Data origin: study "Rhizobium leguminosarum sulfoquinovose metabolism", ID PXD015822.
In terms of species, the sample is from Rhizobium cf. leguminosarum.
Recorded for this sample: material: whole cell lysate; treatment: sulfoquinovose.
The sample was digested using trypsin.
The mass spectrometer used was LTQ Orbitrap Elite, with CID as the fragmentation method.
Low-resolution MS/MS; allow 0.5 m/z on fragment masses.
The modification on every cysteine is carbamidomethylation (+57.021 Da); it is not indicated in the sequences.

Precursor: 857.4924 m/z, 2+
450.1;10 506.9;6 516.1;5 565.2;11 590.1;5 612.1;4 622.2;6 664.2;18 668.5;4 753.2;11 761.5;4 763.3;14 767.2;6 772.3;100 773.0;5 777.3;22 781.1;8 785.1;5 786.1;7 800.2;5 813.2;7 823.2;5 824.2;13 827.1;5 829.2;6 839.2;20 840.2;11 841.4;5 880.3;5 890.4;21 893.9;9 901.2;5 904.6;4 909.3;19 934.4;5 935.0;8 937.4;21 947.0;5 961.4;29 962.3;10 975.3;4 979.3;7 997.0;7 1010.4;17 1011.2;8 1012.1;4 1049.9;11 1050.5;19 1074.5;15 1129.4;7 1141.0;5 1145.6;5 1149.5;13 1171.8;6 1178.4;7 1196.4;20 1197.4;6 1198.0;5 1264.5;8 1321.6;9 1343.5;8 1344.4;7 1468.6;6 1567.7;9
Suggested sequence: GIPTEAAIALIVN(+0.98)GFVK
Est. probability: 98%
Next best: none in contention
PTMs: deamidation on N13
Formula: C80H132N18O23
Monoisotopic mass: 1712.9713 Da
Precursor error: -0.6 ppm
Intensity explained: 55%
Cleavages seen: 12 of 16
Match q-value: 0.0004
Observed mass: 1712.970 Da
Stretches of unproven order: G1-I2, P3-A6
Annotation:
m/z 450.1: y4
m/z 565.2: y5
m/z 612.1: a7
m/z 622.2: b7-18
m/z 664.2: y6
m/z 753.2: b8
m/z 763.3: y15-18^2
m/z 772.3: y15^2
m/z 777.3: y7
m/z 824.2: b9
m/z 890.4: y8
m/z 937.4: b10
m/z 961.4: y9
m/z 962.3: y9+i
m/z 1050.5: b11
m/z 1074.5: y10
m/z 1145.6: y11
m/z 1149.5: b12
m/z 1264.5: b13
m/z 1321.6: b14
m/z 1468.6: b15
m/z 1567.7: b16